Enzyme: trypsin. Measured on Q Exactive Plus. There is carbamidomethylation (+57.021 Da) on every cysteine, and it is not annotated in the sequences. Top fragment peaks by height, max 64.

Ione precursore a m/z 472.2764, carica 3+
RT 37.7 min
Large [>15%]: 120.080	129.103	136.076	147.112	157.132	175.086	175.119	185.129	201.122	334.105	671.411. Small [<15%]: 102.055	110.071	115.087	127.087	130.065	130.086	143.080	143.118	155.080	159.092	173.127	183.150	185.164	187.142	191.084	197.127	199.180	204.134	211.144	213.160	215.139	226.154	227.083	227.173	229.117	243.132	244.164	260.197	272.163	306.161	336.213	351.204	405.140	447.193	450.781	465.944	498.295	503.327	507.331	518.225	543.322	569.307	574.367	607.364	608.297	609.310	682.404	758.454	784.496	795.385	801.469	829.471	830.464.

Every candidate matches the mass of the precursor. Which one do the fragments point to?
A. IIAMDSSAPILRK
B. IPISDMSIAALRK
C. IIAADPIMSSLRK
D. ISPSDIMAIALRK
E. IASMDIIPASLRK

Which one? E, IASMDIIPASLRK.

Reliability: secure, 99%
Peaks accounted for: [(147.112, "y1"), (503.327, "y4"), (574.367, "y5"), (671.411, "y6"), (336.213, "y6^2"), (784.496, "y7"), (185.129, "b2"), (272.163, "b3"), (518.225, "b5"), (129.103, "y1-H2O"), (130.086, "y1-NH3"), (498.295, "y9-NH3^2"), (157.132, "a2"), (244.164, "a3"), (334.105, "SMD internal"), (405.140, "ASMD internal")]